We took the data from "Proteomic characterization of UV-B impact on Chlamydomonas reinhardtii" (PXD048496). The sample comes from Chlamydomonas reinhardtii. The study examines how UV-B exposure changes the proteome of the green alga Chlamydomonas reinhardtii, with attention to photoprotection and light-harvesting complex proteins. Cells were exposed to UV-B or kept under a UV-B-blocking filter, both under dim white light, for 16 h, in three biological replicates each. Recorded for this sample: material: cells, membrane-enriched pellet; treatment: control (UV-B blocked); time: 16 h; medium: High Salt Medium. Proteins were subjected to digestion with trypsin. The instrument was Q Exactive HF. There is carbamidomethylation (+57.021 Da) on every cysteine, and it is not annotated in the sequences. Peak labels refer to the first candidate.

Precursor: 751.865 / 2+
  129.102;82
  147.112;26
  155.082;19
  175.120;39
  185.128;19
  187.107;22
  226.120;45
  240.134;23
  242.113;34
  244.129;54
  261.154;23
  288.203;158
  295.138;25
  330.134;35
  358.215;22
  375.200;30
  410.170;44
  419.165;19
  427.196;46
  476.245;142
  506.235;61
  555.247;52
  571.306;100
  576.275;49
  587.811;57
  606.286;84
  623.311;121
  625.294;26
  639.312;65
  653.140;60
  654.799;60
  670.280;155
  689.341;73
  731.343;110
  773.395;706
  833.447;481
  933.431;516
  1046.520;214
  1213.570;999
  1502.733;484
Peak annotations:
147.112 y1 +K
261.154 y2 +N
375.200 y3 +N
476.245 y4 +T
623.311 y5 +F
833.447 y7 +PI
155.082 b2 +PG
242.113 b3 +S
427.196 b5 +AN
555.247 b6 +Q
670.280 b7 +D
129.102 y1-H2O
244.129 y2-NH3
606.286 y5-NH3
295.138 b4-H2O
410.170 b5-NH3
358.215 PIF internal
Best hit: PGSANQDPIFTNNK
Confidence: near certain, 99%
Competing matches: none
Modifications: none
Elemental formula: C64H99N19O23
Calculated mass: 1501.7161 Da
Explained intensity: 27%
Bonds covered: 10 of 13
Order not shown by the fragments: P1-G2, A4-N5, P8-I9